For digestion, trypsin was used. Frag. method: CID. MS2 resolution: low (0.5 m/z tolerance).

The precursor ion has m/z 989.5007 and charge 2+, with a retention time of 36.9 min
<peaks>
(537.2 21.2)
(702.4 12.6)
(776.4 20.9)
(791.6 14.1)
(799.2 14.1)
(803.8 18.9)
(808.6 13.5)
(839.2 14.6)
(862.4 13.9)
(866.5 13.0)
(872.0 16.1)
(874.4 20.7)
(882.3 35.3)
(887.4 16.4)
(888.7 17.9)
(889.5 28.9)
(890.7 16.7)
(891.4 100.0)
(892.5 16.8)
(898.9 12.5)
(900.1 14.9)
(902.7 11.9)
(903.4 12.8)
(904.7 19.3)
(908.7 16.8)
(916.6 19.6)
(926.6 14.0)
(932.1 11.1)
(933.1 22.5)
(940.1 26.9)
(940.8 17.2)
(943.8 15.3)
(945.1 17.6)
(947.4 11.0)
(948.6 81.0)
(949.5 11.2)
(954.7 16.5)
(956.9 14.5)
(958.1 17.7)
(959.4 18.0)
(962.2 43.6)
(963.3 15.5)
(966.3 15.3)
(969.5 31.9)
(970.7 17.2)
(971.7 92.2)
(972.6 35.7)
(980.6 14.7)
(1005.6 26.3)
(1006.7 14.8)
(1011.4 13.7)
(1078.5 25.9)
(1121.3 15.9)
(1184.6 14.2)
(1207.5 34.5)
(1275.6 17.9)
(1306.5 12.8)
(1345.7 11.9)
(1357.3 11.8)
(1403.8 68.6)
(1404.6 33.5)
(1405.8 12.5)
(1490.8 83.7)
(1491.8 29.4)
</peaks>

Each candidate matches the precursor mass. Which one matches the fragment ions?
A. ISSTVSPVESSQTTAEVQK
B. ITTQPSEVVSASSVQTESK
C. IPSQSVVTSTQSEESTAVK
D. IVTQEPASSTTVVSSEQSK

Candidate A.

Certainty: very high, 99%
Assigned peaks: y13 2+ = 702.4, y7 = 776.4, y8-NH3 = 887.4, y17 2+ = 889.5, y18 2+ = 933.1, b10-H2O = 969.5, p-H2O 2+ = 980.6, y10 = 1078.5, b12-H2O = 1184.6, y11 = 1207.5, a13 = 1275.6, y12 = 1306.5, y13 = 1403.8, y14 = 1490.8, y14 isotope = 1491.8